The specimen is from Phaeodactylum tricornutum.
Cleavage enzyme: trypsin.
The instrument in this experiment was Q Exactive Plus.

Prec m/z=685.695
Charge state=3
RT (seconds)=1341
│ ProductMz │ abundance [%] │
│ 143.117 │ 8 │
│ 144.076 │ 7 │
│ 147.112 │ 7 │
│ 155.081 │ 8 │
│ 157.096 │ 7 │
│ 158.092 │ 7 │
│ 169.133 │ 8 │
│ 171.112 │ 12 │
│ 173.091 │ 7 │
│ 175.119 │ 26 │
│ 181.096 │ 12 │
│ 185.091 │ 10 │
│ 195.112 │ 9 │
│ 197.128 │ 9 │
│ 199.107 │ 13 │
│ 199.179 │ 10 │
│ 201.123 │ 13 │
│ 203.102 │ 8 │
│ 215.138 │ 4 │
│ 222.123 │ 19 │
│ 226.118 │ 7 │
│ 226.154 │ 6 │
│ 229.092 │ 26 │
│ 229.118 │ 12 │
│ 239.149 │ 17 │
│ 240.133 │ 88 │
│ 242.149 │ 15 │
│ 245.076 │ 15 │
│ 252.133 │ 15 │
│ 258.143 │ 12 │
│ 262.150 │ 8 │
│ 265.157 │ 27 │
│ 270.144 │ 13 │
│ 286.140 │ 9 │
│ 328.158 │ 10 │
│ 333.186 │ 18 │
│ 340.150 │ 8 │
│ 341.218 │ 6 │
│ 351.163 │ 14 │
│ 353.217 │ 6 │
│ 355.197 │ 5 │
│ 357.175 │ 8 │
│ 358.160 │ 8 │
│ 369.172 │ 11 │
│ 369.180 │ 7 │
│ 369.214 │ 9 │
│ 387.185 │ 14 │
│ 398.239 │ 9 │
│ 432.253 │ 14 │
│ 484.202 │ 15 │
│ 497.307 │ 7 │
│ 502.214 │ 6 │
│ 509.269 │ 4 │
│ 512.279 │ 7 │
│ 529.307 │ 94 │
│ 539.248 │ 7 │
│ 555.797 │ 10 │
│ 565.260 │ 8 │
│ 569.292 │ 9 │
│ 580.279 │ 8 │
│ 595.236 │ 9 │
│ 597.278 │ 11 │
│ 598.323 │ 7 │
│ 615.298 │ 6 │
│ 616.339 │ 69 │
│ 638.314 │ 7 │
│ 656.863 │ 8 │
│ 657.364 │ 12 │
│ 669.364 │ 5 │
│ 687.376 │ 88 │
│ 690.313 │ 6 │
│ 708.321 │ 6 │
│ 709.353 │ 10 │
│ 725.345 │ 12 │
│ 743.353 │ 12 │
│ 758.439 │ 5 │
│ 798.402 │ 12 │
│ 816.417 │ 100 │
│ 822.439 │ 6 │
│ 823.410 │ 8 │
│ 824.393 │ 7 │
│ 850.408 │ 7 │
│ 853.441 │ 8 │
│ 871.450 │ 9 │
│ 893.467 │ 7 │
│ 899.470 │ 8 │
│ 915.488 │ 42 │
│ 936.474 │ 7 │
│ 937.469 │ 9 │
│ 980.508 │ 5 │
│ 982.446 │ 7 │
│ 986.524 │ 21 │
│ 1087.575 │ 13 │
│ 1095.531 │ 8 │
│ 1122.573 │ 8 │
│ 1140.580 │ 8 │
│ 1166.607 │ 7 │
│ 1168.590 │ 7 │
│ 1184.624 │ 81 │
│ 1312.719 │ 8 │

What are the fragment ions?
175.119 (y1); 262.150 (y2); 333.186 (y3); 432.253 (y4); 529.307 (y5); 265.157 (y5++); 616.339 (y6); 687.376 (y7); 816.417 (y8); 915.488 (y9); 986.524 (y10); 1087.575 (y11); 1184.624 (y12); 1312.719 (y13); 656.863 (y13++); 899.470 (y17++); 258.143 (b2); 387.185 (b3); 502.214 (b4); 615.298 (b5); 743.353 (b6); 871.450 (b7); 1140.580 (b10); 158.092 (y1-NH3); 512.279 (y5-NH3); 598.323 (y6-H2O); 669.364 (y7-H2O); 798.402 (y8-H2O); 1166.607 (y12-H2O); 240.133 (b2-H2O); 369.180 (b3-H2O); 185.091 (b3-H2O++); 484.202 (b4-H2O); 725.345 (b6-H2O); 853.441 (b7-H2O); 1122.573 (b10-H2O); 143.117 (internal-AV-CO); 155.081 (internal-TA-H2O); 169.133 (internal-PV-CO); 171.112 (internal-AV); 173.091 (internal-TA); 181.096 (internal-PT-H2O); 197.128 (internal-PV); 199.107 (internal-PT); 201.123 (internal-DL-CO); 226.154 (internal-KP); 229.118 (internal-DL); 242.149 (internal-LQ); 245.076 (internal-ED); 252.133 (internal-PTA-H2O); 270.144 (internal-PTA); 340.150 (internal-EDL-H2O); 355.197 (internal-ASPV); 357.175 (internal-DLQ); 358.160 (internal-EDL); 369.214 (internal-PTAV); 398.239 (internal-KPTA); 569.292 (internal-PTAVEA); 657.364 (y13++ M+1)

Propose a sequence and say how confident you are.
EKEDLQKPTAVEASPVASR [99%]

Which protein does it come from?
Uncharacterized protein (PTTT1_LOCUS4008, A0A8J9RZM0), residues 17 to 35.

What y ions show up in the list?
y1, y2, y3, y4, y5, y6, y7, y8, y9, y10, y11, y12, y13 and y17.